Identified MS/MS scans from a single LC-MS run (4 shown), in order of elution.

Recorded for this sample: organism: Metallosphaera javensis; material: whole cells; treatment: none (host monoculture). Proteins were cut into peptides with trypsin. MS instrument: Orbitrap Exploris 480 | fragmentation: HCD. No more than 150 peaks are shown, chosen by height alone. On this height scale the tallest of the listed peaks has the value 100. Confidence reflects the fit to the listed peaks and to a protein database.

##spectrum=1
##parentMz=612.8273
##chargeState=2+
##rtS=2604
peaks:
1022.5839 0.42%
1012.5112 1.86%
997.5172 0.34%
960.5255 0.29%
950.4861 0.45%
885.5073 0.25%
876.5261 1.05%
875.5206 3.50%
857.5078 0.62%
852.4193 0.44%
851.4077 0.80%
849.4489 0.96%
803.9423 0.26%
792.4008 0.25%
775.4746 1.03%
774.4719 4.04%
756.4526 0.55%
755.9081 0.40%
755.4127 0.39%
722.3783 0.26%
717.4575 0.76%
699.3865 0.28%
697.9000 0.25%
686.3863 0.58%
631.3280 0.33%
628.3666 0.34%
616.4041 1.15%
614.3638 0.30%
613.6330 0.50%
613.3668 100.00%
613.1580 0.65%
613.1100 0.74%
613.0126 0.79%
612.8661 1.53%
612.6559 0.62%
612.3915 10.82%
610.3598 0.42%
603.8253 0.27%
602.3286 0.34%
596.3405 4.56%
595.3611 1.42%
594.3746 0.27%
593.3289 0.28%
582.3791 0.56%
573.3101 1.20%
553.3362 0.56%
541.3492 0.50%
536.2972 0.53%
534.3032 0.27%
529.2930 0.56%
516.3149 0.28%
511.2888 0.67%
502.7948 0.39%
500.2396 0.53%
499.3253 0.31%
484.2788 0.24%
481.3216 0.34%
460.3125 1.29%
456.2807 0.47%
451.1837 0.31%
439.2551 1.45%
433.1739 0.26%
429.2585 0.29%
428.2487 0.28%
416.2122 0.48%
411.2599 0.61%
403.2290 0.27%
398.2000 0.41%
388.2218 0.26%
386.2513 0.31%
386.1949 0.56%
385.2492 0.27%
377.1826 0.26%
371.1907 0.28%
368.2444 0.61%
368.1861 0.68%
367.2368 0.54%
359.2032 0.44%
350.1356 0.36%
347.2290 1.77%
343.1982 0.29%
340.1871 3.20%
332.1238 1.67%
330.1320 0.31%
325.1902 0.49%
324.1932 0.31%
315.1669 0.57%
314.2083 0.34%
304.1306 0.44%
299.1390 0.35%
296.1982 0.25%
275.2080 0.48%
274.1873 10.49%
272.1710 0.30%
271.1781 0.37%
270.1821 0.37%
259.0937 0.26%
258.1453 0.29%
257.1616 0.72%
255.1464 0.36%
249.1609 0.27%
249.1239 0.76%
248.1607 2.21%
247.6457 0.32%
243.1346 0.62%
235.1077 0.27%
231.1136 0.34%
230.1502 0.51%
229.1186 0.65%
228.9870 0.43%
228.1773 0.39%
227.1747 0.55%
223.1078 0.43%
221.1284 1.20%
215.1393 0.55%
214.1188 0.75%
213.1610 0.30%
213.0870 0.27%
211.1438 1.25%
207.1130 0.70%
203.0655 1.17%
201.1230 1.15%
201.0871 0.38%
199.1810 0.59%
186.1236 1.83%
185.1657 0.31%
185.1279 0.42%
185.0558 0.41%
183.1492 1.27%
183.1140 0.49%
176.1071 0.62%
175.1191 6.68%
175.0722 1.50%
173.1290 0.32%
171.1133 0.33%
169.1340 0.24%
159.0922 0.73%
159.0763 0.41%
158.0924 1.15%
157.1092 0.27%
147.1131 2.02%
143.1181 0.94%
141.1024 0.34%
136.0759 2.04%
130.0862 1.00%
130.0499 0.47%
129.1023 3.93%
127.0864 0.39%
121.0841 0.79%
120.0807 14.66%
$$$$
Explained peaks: 147.1131 y1 +K, 248.1607 y2 +T, 347.2290 y3 +V, 460.3125 y4 +I, 616.4041 y6 +GV, 717.4575 y7 +T, 774.4719 y8 +G, 875.5206 y9 +T, 1022.5839 y10 +F, 203.0655 b2 +DS, 350.1356 b3 +F, 451.1837 b4 +T, 129.1023 y1-H2O, 130.0862 y1-NH3, 230.1502 y2-H2O, 857.5078 y9-H2O, 429.2585 y9-H2O++, 502.7948 y10-H2O++, 185.0558 b2-H2O, 332.1238 b3-H2O, 433.1739 b4-H2O, 175.0722 a2, 603.8253 precursor-H2O++, 258.1453 int(TGV), 270.1821 int(GVI), 296.1982 int(IVT-H2O), 314.2083 int(IVT), 315.1669 int(GTGV), 120.0807 immonium F, 121.0841 immonium F isotope, 775.4746 y8 isotope, 876.5261 y9 isotope
Likeliest peptide: DSFTGTGVIVTK
Assignment confidence: 99%
Alternative assignments: -
Modified residues: none | Cleavages seen: 9 of 11 | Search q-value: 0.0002 | Observed mass: 1223.640 Da
Another precursor seems to contribute: NVYYLVDSPR, 2+, precursor 613.31. Ions: 175.1191 y1, 214.1188 b2, 272.1710 y2, 359.2032 y3, 377.1826 b3, 686.3863 y6, 849.4489 y7, 1012.5112 y8

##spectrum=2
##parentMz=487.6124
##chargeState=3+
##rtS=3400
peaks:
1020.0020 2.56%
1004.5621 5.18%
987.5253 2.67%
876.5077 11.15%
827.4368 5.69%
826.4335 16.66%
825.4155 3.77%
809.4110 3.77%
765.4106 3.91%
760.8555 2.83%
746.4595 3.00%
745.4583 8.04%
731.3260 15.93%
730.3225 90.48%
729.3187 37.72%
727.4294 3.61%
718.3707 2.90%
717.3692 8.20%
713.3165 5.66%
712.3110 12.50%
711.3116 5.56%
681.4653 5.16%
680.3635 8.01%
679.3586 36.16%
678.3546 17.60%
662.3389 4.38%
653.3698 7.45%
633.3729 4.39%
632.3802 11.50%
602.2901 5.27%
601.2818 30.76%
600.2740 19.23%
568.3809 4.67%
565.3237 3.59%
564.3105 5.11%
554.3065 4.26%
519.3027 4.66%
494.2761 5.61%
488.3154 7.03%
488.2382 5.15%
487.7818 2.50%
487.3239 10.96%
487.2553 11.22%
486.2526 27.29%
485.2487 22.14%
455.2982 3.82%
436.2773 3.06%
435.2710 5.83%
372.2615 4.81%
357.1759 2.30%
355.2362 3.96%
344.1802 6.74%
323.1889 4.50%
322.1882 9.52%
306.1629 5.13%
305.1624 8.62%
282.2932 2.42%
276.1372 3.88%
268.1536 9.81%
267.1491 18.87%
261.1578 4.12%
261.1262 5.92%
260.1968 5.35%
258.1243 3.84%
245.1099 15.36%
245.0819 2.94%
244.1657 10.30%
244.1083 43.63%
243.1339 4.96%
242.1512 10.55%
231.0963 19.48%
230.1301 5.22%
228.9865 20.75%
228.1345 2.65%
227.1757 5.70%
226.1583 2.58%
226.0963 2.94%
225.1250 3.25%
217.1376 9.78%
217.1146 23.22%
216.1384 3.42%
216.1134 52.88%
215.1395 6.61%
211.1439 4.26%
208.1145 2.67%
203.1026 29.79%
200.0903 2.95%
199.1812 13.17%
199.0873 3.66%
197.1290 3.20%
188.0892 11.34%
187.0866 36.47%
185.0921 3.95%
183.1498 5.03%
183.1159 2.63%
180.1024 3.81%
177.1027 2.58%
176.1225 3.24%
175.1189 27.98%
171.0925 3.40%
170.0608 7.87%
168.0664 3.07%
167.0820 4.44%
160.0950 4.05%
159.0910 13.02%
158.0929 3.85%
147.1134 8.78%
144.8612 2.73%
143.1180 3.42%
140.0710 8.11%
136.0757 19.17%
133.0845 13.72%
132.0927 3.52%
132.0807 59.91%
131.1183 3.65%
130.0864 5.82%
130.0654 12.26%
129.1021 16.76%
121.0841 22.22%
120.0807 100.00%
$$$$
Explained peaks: 147.1134 y1 +K, 244.1657 y2 +P, 372.2615 y3 +K, 519.3027 y4 +M[Oxidation], 632.3802 y5 +L, 745.4583 y6 +L, 876.5077 y7 +M, 1004.5621 y8 +Q, 231.0963 b2 +TE, 344.1802 b3 +I, 129.1021 y1-H2O, 130.0864 y1-NH3, 355.2362 y3-NH3, 455.2982 y4-CH4SO, 568.3809 y5-CH4SO, 681.4653 y6-CH4SO, 987.5253 y8-NH3, 494.2761 y8-NH3++, 203.1026 a2, 746.4595 y6 isotope
Likeliest peptide: TEILQMLLM[Oxidation]KPK
Assignment confidence: 90%
Alternative assignments: -
Modified residues: oxidation on M9 | Cleavages seen: 10 of 11 | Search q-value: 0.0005 | Observed mass: 1459.815 Da

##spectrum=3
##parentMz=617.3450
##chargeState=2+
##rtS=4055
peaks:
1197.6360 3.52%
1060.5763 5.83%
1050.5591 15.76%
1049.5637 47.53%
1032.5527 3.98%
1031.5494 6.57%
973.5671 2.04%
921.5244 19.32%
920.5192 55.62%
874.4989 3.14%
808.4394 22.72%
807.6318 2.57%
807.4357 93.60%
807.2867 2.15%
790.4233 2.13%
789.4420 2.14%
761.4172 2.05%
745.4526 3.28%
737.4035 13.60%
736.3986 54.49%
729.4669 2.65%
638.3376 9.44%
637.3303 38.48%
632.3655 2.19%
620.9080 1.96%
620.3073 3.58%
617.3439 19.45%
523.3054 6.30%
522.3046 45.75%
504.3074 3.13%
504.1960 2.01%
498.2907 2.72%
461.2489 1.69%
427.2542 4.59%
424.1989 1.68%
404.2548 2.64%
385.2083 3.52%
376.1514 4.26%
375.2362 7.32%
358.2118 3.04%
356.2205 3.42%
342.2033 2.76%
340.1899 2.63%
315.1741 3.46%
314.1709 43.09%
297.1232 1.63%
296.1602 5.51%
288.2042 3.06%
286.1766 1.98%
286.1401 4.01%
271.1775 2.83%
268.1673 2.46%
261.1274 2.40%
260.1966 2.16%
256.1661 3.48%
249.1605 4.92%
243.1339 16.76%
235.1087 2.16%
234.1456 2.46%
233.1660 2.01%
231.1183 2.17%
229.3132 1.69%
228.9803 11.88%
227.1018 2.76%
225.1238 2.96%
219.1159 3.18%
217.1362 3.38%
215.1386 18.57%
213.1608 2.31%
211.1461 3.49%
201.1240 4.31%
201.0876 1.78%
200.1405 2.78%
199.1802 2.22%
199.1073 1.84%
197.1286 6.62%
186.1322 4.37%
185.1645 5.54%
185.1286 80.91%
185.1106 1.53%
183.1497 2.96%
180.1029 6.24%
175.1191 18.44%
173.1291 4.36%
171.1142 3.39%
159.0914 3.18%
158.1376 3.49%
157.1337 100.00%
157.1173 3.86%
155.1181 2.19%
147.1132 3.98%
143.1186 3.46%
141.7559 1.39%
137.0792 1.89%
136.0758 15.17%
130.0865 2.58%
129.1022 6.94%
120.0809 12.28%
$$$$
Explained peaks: 175.1191 y1 +R, 288.2042 y2 +L, 375.2362 y3 +S, 522.3046 y4 +F, 637.3303 y5 +D, 736.3986 y6 +V, 807.4357 y7 +A, 920.5192 y8 +L, 1049.5637 y9 +E, 185.1286 b2 +AL, 314.1709 b3 +E, 427.2542 b4 +L, 498.2907 b5 +A, 271.1775 y2-NH3, 358.2118 y3-NH3, 620.3073 y5-NH3, 1031.5494 y9-H2O, 296.1602 b3-H2O, 157.1337 a2, 286.1766 a3, 617.3439 precursor++, 143.1186 int(AV-CO), 171.1142 int(AV), 173.1291 int(SL-CO), 201.1240 int(SL), 215.1386 int(LE-CO), 225.1238 int(LE-H2O), 235.1087 int(FS), 243.1339 int(LE), 286.1401 int(AVD), 356.2205 int(LEL), 120.0809 immonium F, 158.1376 a2 isotope, 186.1322 b2 isotope, 315.1741 b3 isotope, 523.3054 y4 isotope, 638.3376 y5 isotope, 737.4035 y6 isotope, 808.4394 y7 isotope, 921.5244 y8 isotope, 1032.5527 y9-H2O isotope, 1050.5591 y9 isotope
Likeliest peptide: ALELAVDFSLR
Assignment confidence: 99%
Alternative assignments: -
Modified residues: none | Cleavages seen: 9 of 10 | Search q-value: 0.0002 | Observed mass: 1232.675 Da

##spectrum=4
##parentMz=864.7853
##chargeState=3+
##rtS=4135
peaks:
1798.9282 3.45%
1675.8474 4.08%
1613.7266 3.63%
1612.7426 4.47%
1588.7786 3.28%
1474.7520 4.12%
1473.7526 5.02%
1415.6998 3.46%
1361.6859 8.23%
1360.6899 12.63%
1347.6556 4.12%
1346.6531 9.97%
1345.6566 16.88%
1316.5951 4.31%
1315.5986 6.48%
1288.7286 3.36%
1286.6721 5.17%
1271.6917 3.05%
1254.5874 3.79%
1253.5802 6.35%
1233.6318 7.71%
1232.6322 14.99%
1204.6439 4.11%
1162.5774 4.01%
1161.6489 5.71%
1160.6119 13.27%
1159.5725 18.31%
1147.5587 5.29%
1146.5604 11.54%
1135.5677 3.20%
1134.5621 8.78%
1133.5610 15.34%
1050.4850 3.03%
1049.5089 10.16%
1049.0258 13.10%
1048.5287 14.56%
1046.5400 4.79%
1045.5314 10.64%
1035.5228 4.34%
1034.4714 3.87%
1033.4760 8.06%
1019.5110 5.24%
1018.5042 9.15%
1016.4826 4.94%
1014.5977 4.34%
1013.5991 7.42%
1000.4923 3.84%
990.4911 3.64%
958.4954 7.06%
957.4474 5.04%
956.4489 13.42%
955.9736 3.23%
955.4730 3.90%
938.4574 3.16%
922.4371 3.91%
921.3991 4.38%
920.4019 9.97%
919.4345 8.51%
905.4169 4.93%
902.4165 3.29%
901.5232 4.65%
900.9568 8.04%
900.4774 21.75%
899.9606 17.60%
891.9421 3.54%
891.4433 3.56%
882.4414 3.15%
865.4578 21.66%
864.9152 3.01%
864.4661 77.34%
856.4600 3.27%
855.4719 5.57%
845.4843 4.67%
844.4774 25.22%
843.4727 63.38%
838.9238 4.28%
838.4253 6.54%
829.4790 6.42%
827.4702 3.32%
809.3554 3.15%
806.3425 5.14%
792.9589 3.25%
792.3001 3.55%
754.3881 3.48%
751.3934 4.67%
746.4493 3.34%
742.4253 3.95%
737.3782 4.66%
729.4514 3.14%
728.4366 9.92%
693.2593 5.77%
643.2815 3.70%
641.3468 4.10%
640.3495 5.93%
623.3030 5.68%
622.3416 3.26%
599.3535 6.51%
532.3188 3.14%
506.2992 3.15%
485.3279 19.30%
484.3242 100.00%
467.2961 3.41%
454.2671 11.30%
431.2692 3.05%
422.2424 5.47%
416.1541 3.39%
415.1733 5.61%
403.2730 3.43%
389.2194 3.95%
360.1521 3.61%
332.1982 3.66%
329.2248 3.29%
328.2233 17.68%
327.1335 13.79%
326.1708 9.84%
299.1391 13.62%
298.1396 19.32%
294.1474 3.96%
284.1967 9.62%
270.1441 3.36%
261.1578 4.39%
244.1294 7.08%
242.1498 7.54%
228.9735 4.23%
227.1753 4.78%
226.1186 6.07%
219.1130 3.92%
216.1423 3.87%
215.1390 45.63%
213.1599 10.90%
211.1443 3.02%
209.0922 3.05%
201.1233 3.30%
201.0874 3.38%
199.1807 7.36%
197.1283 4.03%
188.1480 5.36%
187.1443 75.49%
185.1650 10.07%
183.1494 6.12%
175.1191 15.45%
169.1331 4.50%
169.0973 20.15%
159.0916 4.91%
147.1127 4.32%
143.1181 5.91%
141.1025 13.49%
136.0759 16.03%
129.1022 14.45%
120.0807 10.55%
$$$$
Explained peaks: 147.1127 y1 +K, 294.1474 y2 +M[Oxidation], 506.2992 y4 +LV, 742.4253 y6 +HV, 1286.6721 y12, 1415.6998 y13 +E, 1675.8474 y15 +PY, 838.4253 y15++, 213.1599 b2 +LV, 284.1967 b3 +A, 431.2692 b4 +F, 129.1022 y1-H2O, 1016.4826 y19-NH3++, 1146.5604 y21-NH3++, 900.4774 b9-NH3, 1160.6119 b11-NH3, 1035.5228 b20-NH3++, 185.1650 a2, 403.2730 a4, 120.0807 immonium F, 136.0759 immonium Y, 838.9238 y15++ isotope
Likeliest peptide: LVAFLQGTSPYESSADAIHVLVM[Oxidation]K
Assignment confidence: 90%
Alternative assignments: -
Modified residues: oxidation on M23 | Cleavages seen: 10 of 23 | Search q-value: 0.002 | Observed mass: 2591.334 Da